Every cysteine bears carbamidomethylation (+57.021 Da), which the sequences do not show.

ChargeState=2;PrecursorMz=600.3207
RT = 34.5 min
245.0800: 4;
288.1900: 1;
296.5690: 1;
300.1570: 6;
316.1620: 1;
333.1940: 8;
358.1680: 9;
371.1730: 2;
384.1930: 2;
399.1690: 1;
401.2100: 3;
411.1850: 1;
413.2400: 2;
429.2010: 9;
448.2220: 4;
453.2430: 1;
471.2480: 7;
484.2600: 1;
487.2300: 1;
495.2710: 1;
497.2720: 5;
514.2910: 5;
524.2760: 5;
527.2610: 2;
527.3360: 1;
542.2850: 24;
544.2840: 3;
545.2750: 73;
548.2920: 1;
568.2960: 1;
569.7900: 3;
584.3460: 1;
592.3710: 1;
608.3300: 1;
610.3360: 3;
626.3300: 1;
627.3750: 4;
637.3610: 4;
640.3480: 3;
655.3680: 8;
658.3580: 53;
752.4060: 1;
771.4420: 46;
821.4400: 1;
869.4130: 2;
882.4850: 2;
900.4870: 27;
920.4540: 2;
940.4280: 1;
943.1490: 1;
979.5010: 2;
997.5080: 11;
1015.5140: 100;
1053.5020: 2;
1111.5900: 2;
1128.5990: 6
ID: ALDELLPDWK
Chance of being right: 99%
Not ruled out: none close
Modified residues: none; Monoisotopic mass: 1198.6234 Da; Mass error: +2.9 ppm; Explained intensity: 86%; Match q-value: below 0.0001; Measured neutral mass: 1198.627 Da; Order taken from the database: W9-K10
Matched peaks:
245.0800: 4 DE internal;
288.1900: 1 none;
296.5690: 1 none;
300.1570: 6 b3;
316.1620: 1 none;
333.1940: 8 y2;
358.1680: 9 none;
371.1730: 2 none;
384.1930: 2 none;
399.1690: 1 PDW internal;
401.2100: 3 none;
411.1850: 1 b4-H2O;
413.2400: 2 none;
429.2010: 9 b4;
448.2220: 4 y3;
453.2430: 1 none;
471.2480: 7 LDEL internal;
484.2600: 1 none;
487.2300: 1 none;
495.2710: 1 none;
497.2720: 5 none;
514.2910: 5 a5;
524.2760: 5 b5-H2O;
527.2610: 2 y4-H2O;
527.3360: 1 none;
542.2850: 24 b5;
544.2840: 3 none;
545.2750: 73 y4;
548.2920: 1 none;
568.2960: 1 none;
569.7900: 3 none;
584.3460: 1 none;
592.3710: 1 none;
608.3300: 1 none;
610.3360: 3 none;
626.3300: 1 none;
627.3750: 4 a6;
637.3610: 4 b6-H2O;
640.3480: 3 y5-H2O;
655.3680: 8 b6;
658.3580: 53 y5;
752.4060: 1 none;
771.4420: 46 y6;
821.4400: 1 none;
869.4130: 2 none;
882.4850: 2 none;
900.4870: 27 y7;
920.4540: 2 none;
940.4280: 1 none;
943.1490: 1 none;
979.5010: 2 none;
997.5080: 11 y8-H2O;
1015.5140: 100 y8;
1053.5020: 2 none;
1111.5900: 2 none;
1128.5990: 6 y9

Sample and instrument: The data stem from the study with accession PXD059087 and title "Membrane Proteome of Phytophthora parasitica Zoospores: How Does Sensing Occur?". The origin of the sample is Phytophthora nicotianae. Sample details: material: zoospore flagella membrane fraction; time: zoospore stage; medium: V8 liquid medium, then 2% water agar for 7 days, zoospores released in water; extract: membrane-enriched (Mem-PER), SDS-PAGE gel band in-gel tryptic digest. The proteins underwent trypsin digestion. Spectra were acquired on timsTOF Pro.